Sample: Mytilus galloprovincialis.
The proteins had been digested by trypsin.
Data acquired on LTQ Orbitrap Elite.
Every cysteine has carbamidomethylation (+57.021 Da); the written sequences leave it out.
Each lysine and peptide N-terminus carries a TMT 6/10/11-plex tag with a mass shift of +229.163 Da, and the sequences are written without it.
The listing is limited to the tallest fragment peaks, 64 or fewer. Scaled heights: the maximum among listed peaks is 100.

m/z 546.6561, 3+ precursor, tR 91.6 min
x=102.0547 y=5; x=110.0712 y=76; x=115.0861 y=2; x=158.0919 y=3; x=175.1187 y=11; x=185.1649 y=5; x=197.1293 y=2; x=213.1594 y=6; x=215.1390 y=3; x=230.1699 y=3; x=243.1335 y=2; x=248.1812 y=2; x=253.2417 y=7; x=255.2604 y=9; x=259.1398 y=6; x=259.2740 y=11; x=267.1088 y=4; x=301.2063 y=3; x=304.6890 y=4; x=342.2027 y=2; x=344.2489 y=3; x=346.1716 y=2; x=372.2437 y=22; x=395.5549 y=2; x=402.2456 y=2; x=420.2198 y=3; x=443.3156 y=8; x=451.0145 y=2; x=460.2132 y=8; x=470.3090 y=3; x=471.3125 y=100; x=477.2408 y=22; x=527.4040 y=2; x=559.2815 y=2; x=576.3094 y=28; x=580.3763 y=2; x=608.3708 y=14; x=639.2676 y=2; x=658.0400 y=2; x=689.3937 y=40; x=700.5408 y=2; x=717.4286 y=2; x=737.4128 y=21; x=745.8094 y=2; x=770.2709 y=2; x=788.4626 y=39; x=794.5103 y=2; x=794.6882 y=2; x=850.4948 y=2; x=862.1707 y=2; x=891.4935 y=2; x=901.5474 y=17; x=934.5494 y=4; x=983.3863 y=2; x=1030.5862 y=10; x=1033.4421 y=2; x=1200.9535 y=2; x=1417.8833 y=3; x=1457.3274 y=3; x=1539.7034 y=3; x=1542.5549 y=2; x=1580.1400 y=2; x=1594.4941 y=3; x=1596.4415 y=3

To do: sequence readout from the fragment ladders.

For precursor m/z 546.6561 and charge 3+: neutral mass 1636.946 Da.

Series: y; read from: C-terminus; start: water plus a proton (19.018):
y1 175.1187: +156.1009 = R
y 420.2198: +245.1011 = a gap consistent with M + N
y 477.2408: +57.0210 = G
y 576.3094: +99.0686 = V
y 689.3937: +113.0843 = L/I
y 788.4626: +99.0689 = V
y 901.5474: +113.0848 = L/I
y 1030.5862: +129.0388 = E
Subtract the last y ion from the whole peptide (MH+): 607.37 = an open gap

b series (read from the N-terminus; start 1.007, a proton):
b1 301.2063: +300.1990 = A with the terminal +229.16
b2 372.2437: +71.0374 = A
b3 471.3125: +99.0688 = V
b4 608.3708: +137.0583 = H
b5 737.4128: +129.0420 = E
b6 850.4948: +113.0820 = L/I

Partial sequence: AAVHELVLVG{245.1011}R. Mass does not tell L from I, so L stands for either.

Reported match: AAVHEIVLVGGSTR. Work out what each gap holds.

Gap 245.1011 -> GST (245.101)
Its calculated mass is 1636.946 Da, and the precursor gives 1636.946.

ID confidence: 0.99
Explained peaks: immonium E at 102.0547, immonium H at 110.0712, y1-NH3 at 158.0919, y1 at 175.1187, internal IV-CO at 185.1649, internal IV at 213.1594, internal EI-CO at 215.1390, intact tag at 230.1699, internal EI at 243.1335, y2-NH3 at 259.1398, internal HE at 267.1088, b1 at 301.2063, b4++ at 304.6890, internal EIV at 342.2027, a2 at 344.2489, y3-NH3 at 346.1716, b2 at 372.2437, y4 at 420.2198, a3 at 443.3156, y5-NH3 at 460.2132, b3 at 471.3125, y5 at 477.2408, y6-NH3 at 559.2815, y6 at 576.3094, a4 at 580.3763, b4 at 608.3708, y7 at 689.3937, b5 at 737.4128, y8 at 788.4626, b6 at 850.4948, y9 at 901.5474, y10 at 1030.5862